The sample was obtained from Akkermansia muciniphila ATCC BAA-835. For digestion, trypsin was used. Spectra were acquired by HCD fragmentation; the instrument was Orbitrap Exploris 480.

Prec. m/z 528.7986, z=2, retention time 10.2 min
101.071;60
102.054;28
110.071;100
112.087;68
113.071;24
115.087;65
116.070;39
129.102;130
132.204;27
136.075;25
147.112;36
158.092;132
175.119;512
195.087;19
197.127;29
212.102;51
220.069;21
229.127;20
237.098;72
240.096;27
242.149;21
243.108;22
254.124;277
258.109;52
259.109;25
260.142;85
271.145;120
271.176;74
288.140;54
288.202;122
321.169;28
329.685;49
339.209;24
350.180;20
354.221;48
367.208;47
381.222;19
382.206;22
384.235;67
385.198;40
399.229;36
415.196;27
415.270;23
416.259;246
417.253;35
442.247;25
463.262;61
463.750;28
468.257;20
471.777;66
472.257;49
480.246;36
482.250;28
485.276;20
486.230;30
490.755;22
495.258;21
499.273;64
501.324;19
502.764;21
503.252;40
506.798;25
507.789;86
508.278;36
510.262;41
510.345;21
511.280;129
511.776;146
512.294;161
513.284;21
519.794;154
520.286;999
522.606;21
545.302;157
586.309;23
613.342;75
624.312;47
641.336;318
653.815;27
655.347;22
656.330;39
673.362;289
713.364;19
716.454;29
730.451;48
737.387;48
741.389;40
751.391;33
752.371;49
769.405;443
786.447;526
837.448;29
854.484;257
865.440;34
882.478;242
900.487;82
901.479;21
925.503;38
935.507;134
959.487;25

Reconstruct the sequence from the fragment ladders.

The precursor ion (m/z 528.7986, charge 2+) has a neutral mass of 1055.583 Da.

y series, C-terminal residue first, counted from water plus a proton (19.018):
y1 175.119: +156.101 = R
y2 288.202: +113.083 = L/I
y3 416.259: +128.057 = Q
y4 545.302: +129.043 = E
y5 673.362: +128.060 = Q
y6 786.447: +113.085 = L/I
Difference between MH+ and the last y ion: 270.14 = a gap that could be N + R

b series | from N-terminus | start H+ (1.007):
b ion 384.235: +383.228 = an open gap
b ion 512.294: +128.059 = Q
b ion 641.336: +129.042 = E
b ion 882.478: +241.142 = a gap that could be L/I + Q
From: last b ion; to: whole peptide (MH+ - H2O); difference: 156.10 = R

Reading, N- to C-terminus: {270.14}LQEQLR (unresolved stretches are given as masses). I and L are not distinguished.

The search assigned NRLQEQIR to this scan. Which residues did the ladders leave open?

Gap 270.14 -> NR (270.144)
Its calculated mass is 1055.584 Da, and the precursor gives 1055.583.

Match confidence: confident, 99%
Peak annotations:
175.119,y1
288.202,y2
416.259,y3
545.302,y4
673.362,y5
786.447,y6
471.777,y7^2+
384.235,b3
512.294,b4
641.336,b5
321.169,b5^2+
385.198,b6^2+
882.478,b7
158.092,y1-17
271.176,y2-17
655.347,y5-18
656.330,y5-17
463.262,y7-17^2+
254.124,b2-17
367.208,b3-17
624.312,b5-17
751.391,b6-18
752.371,b6-17
613.342,a5
854.484,a7
519.794,parent-18^2+
520.286,parent-17^2+
240.096,internal QE-18
242.149,internal LQ
258.109,internal QE
101.071,Q immonium
102.054,E immonium
112.087,R-17 immonium